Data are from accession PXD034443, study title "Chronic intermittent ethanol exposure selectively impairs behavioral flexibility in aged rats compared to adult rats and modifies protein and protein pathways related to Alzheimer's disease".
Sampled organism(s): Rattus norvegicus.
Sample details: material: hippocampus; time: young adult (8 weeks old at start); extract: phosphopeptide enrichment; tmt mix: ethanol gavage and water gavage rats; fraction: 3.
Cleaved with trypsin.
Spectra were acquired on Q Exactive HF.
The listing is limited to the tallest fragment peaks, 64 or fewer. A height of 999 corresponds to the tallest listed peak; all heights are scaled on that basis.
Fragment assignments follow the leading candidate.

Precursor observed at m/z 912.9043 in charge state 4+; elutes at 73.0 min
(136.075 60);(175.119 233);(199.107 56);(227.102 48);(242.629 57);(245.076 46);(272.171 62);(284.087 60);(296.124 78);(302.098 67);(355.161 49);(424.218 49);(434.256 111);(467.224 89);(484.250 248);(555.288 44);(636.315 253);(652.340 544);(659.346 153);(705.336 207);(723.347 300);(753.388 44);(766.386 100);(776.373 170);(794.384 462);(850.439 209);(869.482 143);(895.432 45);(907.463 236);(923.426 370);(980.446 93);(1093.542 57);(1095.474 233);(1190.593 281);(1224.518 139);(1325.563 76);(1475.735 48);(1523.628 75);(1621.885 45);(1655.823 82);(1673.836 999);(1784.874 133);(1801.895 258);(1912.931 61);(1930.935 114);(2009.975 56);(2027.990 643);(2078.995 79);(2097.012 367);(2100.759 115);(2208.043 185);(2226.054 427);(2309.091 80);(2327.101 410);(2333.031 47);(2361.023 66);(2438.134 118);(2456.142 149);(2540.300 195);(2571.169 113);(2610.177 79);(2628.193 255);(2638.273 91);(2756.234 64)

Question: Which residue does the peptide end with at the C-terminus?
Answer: Arginine, written R.

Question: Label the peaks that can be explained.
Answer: [(175.119, "y1 +R"), (484.250, "y4 +PPD"), (242.629, "y4++"), (555.288, "y5 +A"), (652.340, "y6 +P"), (753.388, "y7 +T"), (850.439, "y8 +P"), (907.463, "y9 +G"), (1093.542, "y10 +W"), (1190.593, "y11 +P"), (1475.735, "y13 +RE"), (1673.836, "y15 +PT"), (1801.895, "y16 +Q"), (1930.935, "y17 +E"), (2027.990, "y18 +P"), (434.256, "b1 +(+304.21)-E"), (636.315, "b3 +SD"), (723.347, "b4 +S"), (794.384, "b5 +A"), (923.426, "b6 +E"), (980.446, "b7 +G"), (1095.474, "b8 +D"), (1224.518, "b9 +E"), (1325.563, "b10 +T"), (467.224, "y4-NH3"), (1655.823, "y15-H2O"), (1784.874, "y16-NH3"), (1912.931, "y17-H2O"), (2009.975, "y18-H2O"), (2097.012, "y19-H3PO4"), (2226.054, "y20-H3PO4"), (2327.101, "y21-H3PO4"), (2456.142, "y22-H3PO4"), (2571.169, "y23-H3PO4"), (2628.193, "y24-H3PO4"), (705.336, "b4-H2O"), (776.373, "b5-H2O"), (1523.628, "b12-H3PO4"), (2361.023, "b19-H3PO4"), (766.386, "a5"), (895.432, "a6"), (199.107, "internal PT"), (227.102, "internal PE"), (245.076, "internal DE"), (284.087, "internal EGD-H2O"), (302.098, "internal EGD"), (355.161, "internal PEQ")]

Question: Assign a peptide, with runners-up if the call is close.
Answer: (+304.21)-ESDSAEGDETES(+79.97)PEQPTREPWGPTPAPPDR
Confidence in the match: 0.99
Other contenders: none found

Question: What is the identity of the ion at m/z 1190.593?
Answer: The peak at m/z 1190.593 belongs to y11, i.e. the last 11 residues (PWGPTPAPPDR), charge 1+.

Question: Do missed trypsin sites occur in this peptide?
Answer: The number of missed sites is 1: after R18.